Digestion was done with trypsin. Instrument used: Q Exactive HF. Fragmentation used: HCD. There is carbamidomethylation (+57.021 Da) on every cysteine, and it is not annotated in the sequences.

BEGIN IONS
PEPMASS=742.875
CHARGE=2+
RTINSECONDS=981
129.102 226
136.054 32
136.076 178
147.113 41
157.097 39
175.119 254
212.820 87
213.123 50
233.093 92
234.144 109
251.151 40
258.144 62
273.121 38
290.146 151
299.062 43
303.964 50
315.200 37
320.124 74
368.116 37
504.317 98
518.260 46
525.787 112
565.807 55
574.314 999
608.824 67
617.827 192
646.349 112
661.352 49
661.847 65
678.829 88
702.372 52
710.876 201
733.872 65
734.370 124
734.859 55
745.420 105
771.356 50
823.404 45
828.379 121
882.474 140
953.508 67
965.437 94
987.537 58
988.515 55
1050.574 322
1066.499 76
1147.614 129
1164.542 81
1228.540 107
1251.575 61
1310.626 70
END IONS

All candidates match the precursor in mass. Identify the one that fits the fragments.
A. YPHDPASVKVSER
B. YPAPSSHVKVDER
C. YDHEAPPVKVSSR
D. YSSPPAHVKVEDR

Answer: D
Per candidate, the matched b and y ions number 3 for A, 7 for B, 3 for C and 14 for D.

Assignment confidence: firm
Explained peaks: 136.076 is immonium Y, 175.119 is y1, 233.093 is b2-H2O, 273.121 is y2-NH3, 290.146 is y2, 320.124 is b3-H2O, 518.260 is y4, 525.787 is y9²⁺, 565.807 is y10-NH3²⁺, 574.314 is y10²⁺, 608.824 is y11-H2O²⁺, 617.827 is y11²⁺, 646.349 is y5, 661.352 is y12²⁺, 733.872 is parent-H2O²⁺, 734.370 is parent-NH3²⁺, 745.420 is y6, 882.474 is y7, 953.508 is y8, 1050.574 is y9, 1147.614 is y10, 1310.626 is b12
Likely interfering peptide: SAVYTHGSTAYSSR, 2+, precursor 743.85. Ions: 258.144 is b3, 771.356 is y7, 828.379 is y8, 965.437 is y9